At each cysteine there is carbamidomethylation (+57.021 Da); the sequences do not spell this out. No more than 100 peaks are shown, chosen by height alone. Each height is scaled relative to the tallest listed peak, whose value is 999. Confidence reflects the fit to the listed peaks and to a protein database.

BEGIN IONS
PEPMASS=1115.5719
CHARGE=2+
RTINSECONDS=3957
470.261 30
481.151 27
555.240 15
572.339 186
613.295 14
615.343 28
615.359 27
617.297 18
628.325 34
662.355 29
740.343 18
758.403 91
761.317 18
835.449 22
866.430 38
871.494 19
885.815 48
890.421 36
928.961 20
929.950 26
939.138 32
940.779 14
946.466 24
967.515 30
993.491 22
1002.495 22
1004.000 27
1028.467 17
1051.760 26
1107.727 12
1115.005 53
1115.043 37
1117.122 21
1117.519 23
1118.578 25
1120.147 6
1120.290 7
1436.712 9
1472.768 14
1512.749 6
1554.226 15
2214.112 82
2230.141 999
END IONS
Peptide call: ILENGTFDQVQNIGEPINTK
How sure: 90%
Modifications: none | Calculated mass: 2229.1277 Da | Mass error: +0.7 ppm | Matched intensity: 67% | Backbone bonds with an ion: 7 of 19 | Neutral mass: 2229.129 Da
Assigned peaks: 572.34 is y_5, 758.40 is y_7, 871.49 is y_8, 1002.50 is y_18++, 470.26 is b_4, 628.33 is b_6, 890.42 is b_8, 967.52 is y_9-H2O, 662.36 is y_12-NH3++, 928.96 is y_17-H2O++, 993.49 is y_18-H2O++, 1512.75 is b_14-NH3, 2230.14 is parent

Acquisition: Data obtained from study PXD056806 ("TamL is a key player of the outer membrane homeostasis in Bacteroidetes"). Sample origin: Flavobacterium johnsoniae. Sample details: medium: CYE medium. Enzyme: trypsin. The mass spectrometer was timsTOF Pro.